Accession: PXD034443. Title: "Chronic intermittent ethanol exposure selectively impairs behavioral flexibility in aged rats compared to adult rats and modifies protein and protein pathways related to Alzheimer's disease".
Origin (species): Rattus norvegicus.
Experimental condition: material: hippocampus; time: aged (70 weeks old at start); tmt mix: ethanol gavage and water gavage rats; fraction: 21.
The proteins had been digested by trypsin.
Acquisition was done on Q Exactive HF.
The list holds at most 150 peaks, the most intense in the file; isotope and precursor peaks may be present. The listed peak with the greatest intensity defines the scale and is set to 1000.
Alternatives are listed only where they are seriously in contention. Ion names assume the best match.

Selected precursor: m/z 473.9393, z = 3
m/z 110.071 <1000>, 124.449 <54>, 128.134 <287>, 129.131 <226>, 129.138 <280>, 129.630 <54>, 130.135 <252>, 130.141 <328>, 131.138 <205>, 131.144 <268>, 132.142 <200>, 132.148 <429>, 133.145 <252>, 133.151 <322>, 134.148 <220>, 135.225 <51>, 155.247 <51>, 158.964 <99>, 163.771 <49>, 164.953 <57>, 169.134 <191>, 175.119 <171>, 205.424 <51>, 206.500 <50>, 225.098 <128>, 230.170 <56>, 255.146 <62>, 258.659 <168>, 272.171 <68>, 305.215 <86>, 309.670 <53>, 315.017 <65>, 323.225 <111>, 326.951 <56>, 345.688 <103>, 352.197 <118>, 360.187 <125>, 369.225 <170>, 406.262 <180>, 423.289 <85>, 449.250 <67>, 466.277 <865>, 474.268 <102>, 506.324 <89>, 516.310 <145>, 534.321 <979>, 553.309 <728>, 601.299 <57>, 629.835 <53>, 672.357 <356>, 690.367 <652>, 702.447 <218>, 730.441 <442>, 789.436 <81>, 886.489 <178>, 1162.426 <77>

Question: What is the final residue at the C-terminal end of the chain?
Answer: It is arginine (R).

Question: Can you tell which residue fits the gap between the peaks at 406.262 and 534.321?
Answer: Gap of 128.059 observed, consistent with residue mass 128.059 for glutamine (Q).

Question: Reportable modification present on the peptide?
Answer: Yes, the peptide is modified: a TMTpro tag on the N-terminus.

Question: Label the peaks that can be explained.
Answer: 175.119 [y1 +R], 272.171 [y2 +P], 369.225 [y3 +P], 466.277 [y4 +P], 553.309 [y5 +S], 690.367 [y6 +H], 345.688 [y6(2+)], 789.436 [y7 +V], 886.489 [y8 +P], 406.262 [b1 +(tmtpro)-T], 534.321 [b2 +Q], 730.441 [b4 +PV], 255.146 [y2-NH3], 352.197 [y3-NH3], 449.250 [y4-NH3], 672.357 [y6-H2O], 516.310 [b2-H2O], 506.324 [a2], 702.447 [a4], 225.098 [HS internal], 110.071 [Imm-H], 305.215 [tag ion], 128.134 [reporter], 129.131 [reporter], 129.138 [reporter], 130.135 [reporter], 130.141 [reporter], 131.138 [reporter], 131.144 [reporter], 132.142 [reporter], 132.148 [reporter], 133.145 [reporter], 133.151 [reporter], 134.148 [reporter]

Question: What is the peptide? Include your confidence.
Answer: (tmtpro)-TQPVHSPPPR [99%]

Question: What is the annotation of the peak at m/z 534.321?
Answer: Assignment for m/z 534.321: b2, i.e. the first 2 residues (TQ), charge 1+.

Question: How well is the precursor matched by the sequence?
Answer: By calculation the m/z is 473.9391, which means an error of +0.4 ppm.

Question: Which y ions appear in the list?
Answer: y1, y2, y3, y4, y5, y6, y7 and y8.